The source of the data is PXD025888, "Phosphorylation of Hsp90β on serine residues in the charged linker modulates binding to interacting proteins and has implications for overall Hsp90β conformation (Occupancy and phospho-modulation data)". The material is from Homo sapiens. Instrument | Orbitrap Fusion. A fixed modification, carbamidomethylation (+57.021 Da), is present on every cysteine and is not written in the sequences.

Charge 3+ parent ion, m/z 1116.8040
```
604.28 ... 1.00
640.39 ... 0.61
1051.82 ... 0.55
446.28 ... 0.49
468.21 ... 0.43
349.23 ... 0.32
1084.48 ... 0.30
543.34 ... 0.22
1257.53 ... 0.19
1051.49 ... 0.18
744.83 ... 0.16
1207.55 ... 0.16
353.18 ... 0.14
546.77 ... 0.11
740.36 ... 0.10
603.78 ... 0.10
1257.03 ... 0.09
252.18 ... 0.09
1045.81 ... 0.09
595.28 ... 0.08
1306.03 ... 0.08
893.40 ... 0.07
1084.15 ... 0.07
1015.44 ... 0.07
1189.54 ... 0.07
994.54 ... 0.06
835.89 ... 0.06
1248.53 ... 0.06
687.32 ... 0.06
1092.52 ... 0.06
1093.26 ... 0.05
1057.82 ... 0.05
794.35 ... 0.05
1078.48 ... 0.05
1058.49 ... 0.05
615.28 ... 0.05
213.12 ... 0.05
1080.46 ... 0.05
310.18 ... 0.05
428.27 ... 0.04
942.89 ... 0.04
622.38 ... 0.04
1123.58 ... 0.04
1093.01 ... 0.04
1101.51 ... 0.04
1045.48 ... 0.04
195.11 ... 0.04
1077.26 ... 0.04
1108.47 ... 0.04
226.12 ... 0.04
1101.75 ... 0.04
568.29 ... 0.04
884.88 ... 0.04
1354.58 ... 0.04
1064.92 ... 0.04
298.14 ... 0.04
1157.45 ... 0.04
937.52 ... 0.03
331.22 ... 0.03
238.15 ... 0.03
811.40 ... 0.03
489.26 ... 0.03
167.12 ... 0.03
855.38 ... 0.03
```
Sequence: R(+10.01)ADDFPVR(+10.01)DDPS(+79.97)DVT(+79.97)DEDEGPAEPPPPPK(+8.01)
How sure: secure
Alternative assignments: n/a
Modified residues: a heavy SILAC label on R1, a heavy SILAC label on R8, phosphorylation on S12, phosphorylation on T15 and a heavy SILAC label on K29
Source protein: Rab-like protein 6 (RABL6, Q3YEC7)
Position in protein: 585-613
Organism: Homo sapiens
Precursor neutral mass: 3347.390 Da
Order not fixed by the main ion series: R1-A2, P6-V7, P11-D18, P21-E23, P28-K29
Marked peaks: y2 +PK(+8.01) (252.18); y3 +P (349.23); y4 +P (446.28); y5 +P (543.34); y6 +P (640.39); y9 +PAE (937.52); y10 +G (994.54); y11 +E (1123.58); b2 +R(+10.01)A (238.15); b3 +D (353.18); b4 +D (468.21); b5 +F (615.28); b7 +PV (811.40); b8++ +R(+10.01) (489.26); b9++ +D (546.77); b10 +D (1207.55); b10++ (604.28); y3-H2O (331.22); y4-H2O (428.27); b10-H2O (1189.54); b10-H2O++ (595.28); b12-H3PO4++ (687.32); b13-H3PO4++ (744.83); b15-H3PO4++ (884.88); b20-H3PO4++ (1157.45); precursor-H3PO4+++ (1084.15); internal PP-CO (167.12); internal PP (195.11); internal GPA (226.12); internal PAE (298.14)